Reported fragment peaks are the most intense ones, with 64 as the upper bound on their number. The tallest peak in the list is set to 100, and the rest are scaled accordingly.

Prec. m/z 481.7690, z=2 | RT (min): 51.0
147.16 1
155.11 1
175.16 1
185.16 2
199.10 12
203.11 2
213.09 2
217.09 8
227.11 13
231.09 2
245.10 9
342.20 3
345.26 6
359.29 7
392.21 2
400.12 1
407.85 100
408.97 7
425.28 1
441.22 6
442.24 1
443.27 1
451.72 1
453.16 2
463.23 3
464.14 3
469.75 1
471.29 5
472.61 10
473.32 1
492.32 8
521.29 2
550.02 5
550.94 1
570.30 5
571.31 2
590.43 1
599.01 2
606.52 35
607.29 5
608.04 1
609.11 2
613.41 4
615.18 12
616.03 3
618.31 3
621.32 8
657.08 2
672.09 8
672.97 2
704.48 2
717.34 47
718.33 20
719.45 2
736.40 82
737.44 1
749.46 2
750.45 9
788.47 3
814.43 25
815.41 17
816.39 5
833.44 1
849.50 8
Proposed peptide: ILDEFGIR
Confidence in the match: tentative
Other possibilities: LLDEFGLR - tentative
I/L variants: identical fragment masses.
Peak annotations (best match):
- 199.10: a2+
- 227.11: b2+
- 342.20: b3+
- 345.26: y3+
- 453.16: b4-H2O+
- 471.29: b4+
- 472.61: precursor-H2O++
- 492.32: y4+
- 618.31: b5+
- 621.32: y5+
- 736.40: y6+
- 737.44: y6+ isotope
- 788.47: b7+
- 849.50: y7+

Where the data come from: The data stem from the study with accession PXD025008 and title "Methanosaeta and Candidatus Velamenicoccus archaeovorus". Recorded for this sample: run type: fraction series; organism: Methanosaeta and Candidatus Velamenicoccus archaeovorus (enrichment culture); material: cells; medium: methanogenic medium with limonene as carbon source; fraction: gel slice 10. enzyme=trypsin. Mass spectrometer: LTQ Orbitrap Velos. Fragmentation method: CID. Fragment m/z values are accurate only to about 0.5.